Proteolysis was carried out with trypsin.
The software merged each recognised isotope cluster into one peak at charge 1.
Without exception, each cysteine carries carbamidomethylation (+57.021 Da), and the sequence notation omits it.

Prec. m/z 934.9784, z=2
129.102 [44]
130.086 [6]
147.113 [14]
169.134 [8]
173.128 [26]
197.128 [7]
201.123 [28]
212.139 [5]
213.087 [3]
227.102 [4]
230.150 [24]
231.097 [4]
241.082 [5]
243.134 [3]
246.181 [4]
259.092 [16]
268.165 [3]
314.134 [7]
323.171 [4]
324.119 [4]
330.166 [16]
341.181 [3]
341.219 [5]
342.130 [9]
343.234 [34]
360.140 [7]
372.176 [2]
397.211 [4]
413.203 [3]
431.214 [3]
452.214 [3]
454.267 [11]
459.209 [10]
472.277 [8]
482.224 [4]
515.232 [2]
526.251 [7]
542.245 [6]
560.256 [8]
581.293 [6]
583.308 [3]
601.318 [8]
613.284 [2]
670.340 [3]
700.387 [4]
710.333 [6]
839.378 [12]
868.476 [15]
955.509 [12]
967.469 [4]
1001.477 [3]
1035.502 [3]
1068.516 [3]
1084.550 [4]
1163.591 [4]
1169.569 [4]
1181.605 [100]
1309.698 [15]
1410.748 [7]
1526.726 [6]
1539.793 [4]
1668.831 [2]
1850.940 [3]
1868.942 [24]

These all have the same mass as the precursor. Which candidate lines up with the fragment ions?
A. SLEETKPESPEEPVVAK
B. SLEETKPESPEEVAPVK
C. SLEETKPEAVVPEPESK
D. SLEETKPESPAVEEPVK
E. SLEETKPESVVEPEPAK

D, which is SLEETKPESPAVEEPVK. Matching the b and y ions to the spectrum gives 14 for A, 17 for B, 12 for C, 21 for D and 15 for E.

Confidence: confident
Peaks accounted for:
1181.605 y11
129.102 y1-H2O
343.234 y3
201.123 b2
173.128 a2
230.150 internal-TK
1868.942 prec
330.166 b3
259.092 internal-EE
868.476 y8
1309.698 y12
147.113 y1
955.509 y9
454.267 y4-H2O
459.209 b4
342.130 internal-EET-H2O
601.318 y5
472.277 y4
169.134 internal-PV-CO
560.256 b5
360.140 internal-EET
314.134 internal-PES
526.251 internal-PAVEE
1410.748 y13
197.128 internal-PV
542.245 b5-H2O
1526.726 b14
130.086 y1-NH3
581.293 internal-PESPAV
212.139 internal-TK-H2O
241.082 internal-EE-H2O
1084.550 y10
231.097 internal-ET
482.224 internal-PESPA
227.102 internal-PE
397.211 internal-PAVE
1163.591 y11-H2O
1169.569 b11
1539.793 y14
246.181 y2
700.387 y6
213.087 internal-ET-H2O
431.214 a4
583.308 y5-H2O
268.165 internal-PAV
670.340 b6-H2O
243.134 internal-LE
1001.477 b9
372.176 internal-LEE
1668.831 y15